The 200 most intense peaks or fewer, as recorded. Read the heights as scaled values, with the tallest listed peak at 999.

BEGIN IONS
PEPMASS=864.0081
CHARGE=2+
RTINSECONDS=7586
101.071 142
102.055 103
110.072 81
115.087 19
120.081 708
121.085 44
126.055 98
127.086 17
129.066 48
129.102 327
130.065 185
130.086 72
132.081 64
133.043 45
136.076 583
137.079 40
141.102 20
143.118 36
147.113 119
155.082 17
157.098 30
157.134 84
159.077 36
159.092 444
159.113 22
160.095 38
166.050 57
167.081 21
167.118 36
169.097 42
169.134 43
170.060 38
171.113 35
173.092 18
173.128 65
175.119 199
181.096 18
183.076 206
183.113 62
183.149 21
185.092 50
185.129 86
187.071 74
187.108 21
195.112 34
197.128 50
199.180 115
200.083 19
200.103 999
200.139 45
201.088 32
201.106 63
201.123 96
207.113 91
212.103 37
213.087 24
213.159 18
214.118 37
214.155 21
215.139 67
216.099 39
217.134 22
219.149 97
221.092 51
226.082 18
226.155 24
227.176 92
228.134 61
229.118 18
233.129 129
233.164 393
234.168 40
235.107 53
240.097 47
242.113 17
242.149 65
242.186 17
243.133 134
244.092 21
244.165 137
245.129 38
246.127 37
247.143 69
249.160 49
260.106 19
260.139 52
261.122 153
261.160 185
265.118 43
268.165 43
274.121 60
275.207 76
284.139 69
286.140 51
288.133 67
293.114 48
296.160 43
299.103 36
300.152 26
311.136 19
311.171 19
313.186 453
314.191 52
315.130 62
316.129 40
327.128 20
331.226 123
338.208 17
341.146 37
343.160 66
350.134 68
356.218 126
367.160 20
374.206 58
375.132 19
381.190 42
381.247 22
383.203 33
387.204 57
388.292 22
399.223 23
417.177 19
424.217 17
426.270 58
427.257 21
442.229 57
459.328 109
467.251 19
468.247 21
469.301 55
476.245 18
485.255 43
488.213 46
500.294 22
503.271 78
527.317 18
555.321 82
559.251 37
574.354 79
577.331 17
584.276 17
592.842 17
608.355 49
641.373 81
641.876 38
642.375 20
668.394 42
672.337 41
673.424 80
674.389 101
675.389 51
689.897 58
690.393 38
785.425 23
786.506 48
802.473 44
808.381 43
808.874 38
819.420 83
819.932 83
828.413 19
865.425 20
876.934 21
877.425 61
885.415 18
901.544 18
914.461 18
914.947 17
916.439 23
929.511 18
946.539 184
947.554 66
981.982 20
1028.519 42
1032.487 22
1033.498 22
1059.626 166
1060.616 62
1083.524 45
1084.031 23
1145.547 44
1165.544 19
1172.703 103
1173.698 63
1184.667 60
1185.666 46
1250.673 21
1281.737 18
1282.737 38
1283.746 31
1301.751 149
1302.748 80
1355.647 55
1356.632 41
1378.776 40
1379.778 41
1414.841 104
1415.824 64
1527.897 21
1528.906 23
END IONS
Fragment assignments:
- 101.071: Imm-Q
- 102.055: Imm-E
- 129.102: y1-H2O
- 130.086: y1-NH3
- 133.043: Imm-C(cam)
- 147.113: y1
- 183.076: b2-NH3
- 200.103: b2
- 201.106: b2 M+1
- 275.207: y2
- 286.140: int(VDA)
- 296.160: b3-NH3
- 300.152: int(DAL)
- 313.186: b3
- 314.191: b3 M+1
- 338.208: int(IIE-H2O)
- 356.218: int(IIE)
- 387.204: int(LLC(+57.02))
- 388.292: y3
- 399.223: int(IVDA)
- 426.270: b4
- 459.328: y4
- 469.301: int(IIEL)
- 488.213: int(C(+57.02)IVD)
- 574.354: y5
- 668.394: b6
- 673.424: y6
- 786.506: y7
- 929.511: y8-NH3
- 946.539: y8
- 1059.626: y9
- 1172.703: y10
- 1173.698: y10 M+1
- 1250.673: b11-H2O
- 1301.751: y11
- 1302.748: y11 M+1
- 1414.841: y12
Proposed peptides:
1. AQIIELLC(+57.02)IVDALKK, 0.99
Mods: carbamidomethylation on C8
Calculated monoisotopic mass: 1726.0063 Da
Mass error: -2.7 ppm
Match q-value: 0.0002
Protein match: CD2-associated protein (Cd2ap, Q9JLQ0)
Position in protein: 586-600
Order taken from the database: A1-Q2

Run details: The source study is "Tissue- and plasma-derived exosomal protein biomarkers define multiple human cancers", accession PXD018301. Organisms in this study: Homo sapiens and Mus musculus. Recorded for this sample: strain: Pan02 (pancreatic cancer cell line); material: exosomes from cell culture supernatant; extract: sequential ultracentrifugation, tryptic digest. The sample was digested using trypsin. Spectra were acquired by HCD fragmentation.